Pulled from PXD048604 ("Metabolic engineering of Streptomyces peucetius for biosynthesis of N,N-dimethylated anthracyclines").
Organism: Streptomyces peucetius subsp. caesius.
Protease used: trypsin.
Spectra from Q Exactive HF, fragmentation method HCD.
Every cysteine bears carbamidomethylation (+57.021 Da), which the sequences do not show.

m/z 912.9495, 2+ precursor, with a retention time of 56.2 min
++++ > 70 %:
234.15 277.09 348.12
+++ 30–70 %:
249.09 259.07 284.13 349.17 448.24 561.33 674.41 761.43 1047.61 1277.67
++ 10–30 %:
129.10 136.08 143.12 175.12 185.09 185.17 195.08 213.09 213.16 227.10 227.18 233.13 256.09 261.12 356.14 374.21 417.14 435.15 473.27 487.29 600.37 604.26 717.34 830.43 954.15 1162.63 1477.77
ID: M[Oxidation]EASLDDPYILIVN[Deamidated]SK
Confidence: near certain, 99%
Lower-ranked matches: none found
Elemental formula: C80H129N17O29S | Calculated monoisotopic mass: 1823.8863 Da | Precursor mass error: -1.0 ppm | Intensity explained: 80% | Bond coverage: 11 of 15 | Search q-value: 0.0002 | Source protein: Chaperonin GroEL (groL, A0ABY6I7C9) | Protein positions: 209-224 | Organism: Streptomyces peucetius | Order taken from the database: M1-E2, P8-I10, S15-K16
Annotation:
y1-H2O	129.10
imm(Y)	136.08
internal IV-CO	185.17
b2-CH4SO	213.09
internal IV	213.16
internal IL	227.18
internal PY-CO	233.13
y2	234.15
a2	249.09
b2-H2O	259.07
internal PY	261.12
b2	277.09
b3-CH4SO	284.13
b3	348.12
y3	349.17
internal PYI	374.21
b4-H2O	417.14
b4	435.15
y4	448.24
internal PYIL	487.29
y5	561.33
internal PYILI	600.37
y6	674.41
y15-H2O(2+)	830.43
y9	1047.61
y10	1162.63
y11	1277.67
y13	1477.77